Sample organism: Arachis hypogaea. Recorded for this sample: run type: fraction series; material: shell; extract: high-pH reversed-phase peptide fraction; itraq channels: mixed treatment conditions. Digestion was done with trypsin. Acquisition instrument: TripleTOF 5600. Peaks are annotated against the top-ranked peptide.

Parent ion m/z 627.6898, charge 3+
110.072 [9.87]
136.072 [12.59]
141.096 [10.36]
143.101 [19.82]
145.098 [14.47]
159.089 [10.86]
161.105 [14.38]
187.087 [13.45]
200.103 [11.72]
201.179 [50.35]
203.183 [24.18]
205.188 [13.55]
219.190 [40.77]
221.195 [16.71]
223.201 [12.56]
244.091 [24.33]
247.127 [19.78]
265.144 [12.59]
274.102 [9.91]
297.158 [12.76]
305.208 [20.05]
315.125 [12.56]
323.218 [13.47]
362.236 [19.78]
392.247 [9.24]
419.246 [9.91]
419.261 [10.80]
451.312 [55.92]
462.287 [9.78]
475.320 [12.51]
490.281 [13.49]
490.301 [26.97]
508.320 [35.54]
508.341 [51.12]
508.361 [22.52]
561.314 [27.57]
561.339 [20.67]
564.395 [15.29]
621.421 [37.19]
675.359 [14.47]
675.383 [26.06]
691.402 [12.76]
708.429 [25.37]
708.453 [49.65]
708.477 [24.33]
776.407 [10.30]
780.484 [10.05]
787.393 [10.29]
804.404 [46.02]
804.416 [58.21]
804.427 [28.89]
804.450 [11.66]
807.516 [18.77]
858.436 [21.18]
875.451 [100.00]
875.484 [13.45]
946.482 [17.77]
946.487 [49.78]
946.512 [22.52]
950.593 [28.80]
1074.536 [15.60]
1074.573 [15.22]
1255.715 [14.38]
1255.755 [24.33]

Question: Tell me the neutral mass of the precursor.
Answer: 1880.048 Da, the result of (m/z minus 1.00728) times 3.

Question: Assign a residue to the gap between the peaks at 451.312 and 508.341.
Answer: The residue mass of glycine (G) is 57.021, which matches the gap of 57.029.

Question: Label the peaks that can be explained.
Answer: y1 (451.31), y2 (508.34), y3 (621.42), y4 (708.45), y5 (807.52), b1 (419.26), b2 (490.30), b3 (561.34), b4 (675.38), b5 (804.42), b6 (875.45), b7 (946.49), b8 (1074.54), b5-NH3 (787.39), b6-NH3 (858.44)

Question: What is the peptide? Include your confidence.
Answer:
1) [iTRAQ8plex]-NAANEAAQVSIGK[iTRAQ8plex] 99%

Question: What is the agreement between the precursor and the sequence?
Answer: Computed m/z 627.6932, giving -5.4 ppm error.

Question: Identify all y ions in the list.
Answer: y1, y2, y3, y4 and y5.